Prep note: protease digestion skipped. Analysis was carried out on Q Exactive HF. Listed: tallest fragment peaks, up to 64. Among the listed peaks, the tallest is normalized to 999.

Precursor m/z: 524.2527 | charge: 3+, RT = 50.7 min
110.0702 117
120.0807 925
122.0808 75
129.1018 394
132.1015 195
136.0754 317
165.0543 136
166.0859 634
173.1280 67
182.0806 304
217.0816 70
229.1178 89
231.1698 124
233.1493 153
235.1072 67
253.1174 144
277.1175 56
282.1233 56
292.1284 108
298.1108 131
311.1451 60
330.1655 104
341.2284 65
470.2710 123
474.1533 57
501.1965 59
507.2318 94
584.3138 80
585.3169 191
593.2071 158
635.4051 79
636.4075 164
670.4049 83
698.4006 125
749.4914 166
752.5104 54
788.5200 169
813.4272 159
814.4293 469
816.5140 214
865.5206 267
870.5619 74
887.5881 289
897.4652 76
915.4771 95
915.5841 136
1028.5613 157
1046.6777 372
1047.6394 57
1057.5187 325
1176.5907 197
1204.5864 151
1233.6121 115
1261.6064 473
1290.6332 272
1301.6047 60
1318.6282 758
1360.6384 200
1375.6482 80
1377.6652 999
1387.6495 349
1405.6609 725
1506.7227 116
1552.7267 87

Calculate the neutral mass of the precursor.
Neutral mass = 3 × (m/z − 1.00728) = 1569.736 Da.

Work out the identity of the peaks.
[(166.0859, "y1"), (253.1174, "y2"), (341.2284, "b3"), (470.2710, "b4"), (1057.5187, "b9"), (1204.5864, "b10"), (1261.6064, "b11"), (1318.6282, "b12"), (1405.6609, "b13"), (235.1072, "y2-H2O"), (292.1284, "y3-H2O"), (1301.6047, "b12-NH3"), (1387.6495, "b13-H2O"), (1176.5907, "a10"), (1233.6121, "a11"), (1290.6332, "a12"), (1377.6652, "a13"), (120.0807, "Imm-F")]

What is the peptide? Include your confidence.
RAIEMERGNFGGSF
Certainty: very high

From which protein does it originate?
Heterogeneous nuclear ribonucleoprotein M (HNRNPM, P52272, Homo sapiens), residues 621 to 634.

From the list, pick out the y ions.
y1 and y2.